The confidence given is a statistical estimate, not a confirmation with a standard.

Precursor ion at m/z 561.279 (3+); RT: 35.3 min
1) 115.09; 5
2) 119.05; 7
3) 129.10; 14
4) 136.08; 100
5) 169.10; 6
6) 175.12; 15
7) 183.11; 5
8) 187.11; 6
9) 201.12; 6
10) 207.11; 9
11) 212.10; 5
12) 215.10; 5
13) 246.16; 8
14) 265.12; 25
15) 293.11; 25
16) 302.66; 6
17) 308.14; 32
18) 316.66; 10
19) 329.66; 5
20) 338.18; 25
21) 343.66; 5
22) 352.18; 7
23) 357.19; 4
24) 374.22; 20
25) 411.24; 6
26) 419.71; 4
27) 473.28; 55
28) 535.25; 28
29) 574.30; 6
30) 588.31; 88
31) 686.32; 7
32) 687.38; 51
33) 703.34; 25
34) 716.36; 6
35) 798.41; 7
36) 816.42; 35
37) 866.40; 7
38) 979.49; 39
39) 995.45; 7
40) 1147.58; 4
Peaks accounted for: 175.12: y1 +R, 246.16: y2 +A, 374.22: y3 +Q, 473.28: y4 +V, 588.31: y5 +D, 687.38: y6 +V, 816.42: y7 +E, 979.49: y8 +Y, 1147.58: y10 +PA, 574.30: y10²⁺, 293.11: b2 +YE, 535.25: b4 +KN, 316.66: b5²⁺ +P, 703.34: b6 +A, 352.18: b6²⁺, 866.40: b7 +Y, 995.45: b8 +E, 357.19: y3-NH3, 798.41: y7-H2O, 308.14: b5-NH3²⁺, 686.32: b6-NH3, 343.66: b6-NH3²⁺, 265.12: a2, 169.10: int(PA), 187.11: int(VD-CO), 212.10: int(NP), 215.10: int(VD), 411.24: int(KNPA), 136.08: imm. Y
Peptide call: YEKNPAYEVDVQAR - 99%
Intensity explained: 87%
Bond coverage: 11 of 13
Precursor neutral mass: 1680.815 Da
Order not fixed by the main ion series: Y1-E2, K3-N4

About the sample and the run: The biological source of the sample is Homo sapiens. Dissociation method: HCD.